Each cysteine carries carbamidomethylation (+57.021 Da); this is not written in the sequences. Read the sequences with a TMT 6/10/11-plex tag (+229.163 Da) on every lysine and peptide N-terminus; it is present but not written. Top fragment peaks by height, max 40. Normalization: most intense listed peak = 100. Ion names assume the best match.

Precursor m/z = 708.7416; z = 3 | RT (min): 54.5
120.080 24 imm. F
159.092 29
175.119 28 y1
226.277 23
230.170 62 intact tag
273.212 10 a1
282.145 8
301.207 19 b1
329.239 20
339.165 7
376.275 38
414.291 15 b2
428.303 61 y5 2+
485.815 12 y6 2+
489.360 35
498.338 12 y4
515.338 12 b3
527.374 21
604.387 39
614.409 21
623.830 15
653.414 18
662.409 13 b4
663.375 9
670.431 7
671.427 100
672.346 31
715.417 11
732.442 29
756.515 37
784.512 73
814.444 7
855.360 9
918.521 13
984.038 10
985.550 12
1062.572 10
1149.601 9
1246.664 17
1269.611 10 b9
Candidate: AITFFTEDDKPLLR (very high, 99%)
Mods: only the fixed ones
Formula: C93[13C]8H160N20[15N]2O27
Monoisotopic mass: 2123.2032 Da
Mass error: -0.1 ppm
Explained intensity: 30%
Cleavages seen: 8 of 13
Protein match: Probable ATP-dependent RNA helicase DDX52 (DDX52, Q9Y2R4)
Location: 512-525
Measured neutral mass: 2123.203 Da
Order taken from the database: F5-D8, P11-L13

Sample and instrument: The sample material stems from Homo sapiens. Sample details: strain: SaOS-2; material: osteosarcoma cells; tmt mix: MST4 overexpression and empty vector control, three replicates each. Enzyme used for proteolysis: trypsin. Fragmentation by HCD; spectra measured on Orbitrap Fusion.